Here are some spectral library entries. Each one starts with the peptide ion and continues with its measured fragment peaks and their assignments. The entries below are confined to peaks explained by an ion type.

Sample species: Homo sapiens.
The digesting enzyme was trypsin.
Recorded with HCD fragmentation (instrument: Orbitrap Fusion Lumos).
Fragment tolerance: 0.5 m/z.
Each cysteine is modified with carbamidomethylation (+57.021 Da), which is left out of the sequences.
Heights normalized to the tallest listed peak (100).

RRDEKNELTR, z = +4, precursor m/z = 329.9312
129.09 [100] = a1
175.15 [63] = y1
214.61 [57] = b3++
276.08 [47] = y2
343.20 [13] = b5++
389.26 [13] = y3
Posterior probability: 99%

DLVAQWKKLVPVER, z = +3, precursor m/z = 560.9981
159.13 [9] = imm(W)
175.22 [22] = y1
201.07 [100] = a2
229.08 [41] = b2
250.54 [8] = y4++
287.01 [6] = y2-NH3
403.24 [7] = y3
500.32 [51] = y4
501.36 [18] = y4 isotope
599.36 [19] = y5
600.43 [8] = y5 isotope
639.72 [8] = b11++
677.54 [13] = y11++
712.36 [23] = y6
727.14 [22] = y12++
840.49 [35] = y7
968.57 [16] = y8
Posterior probability: 99%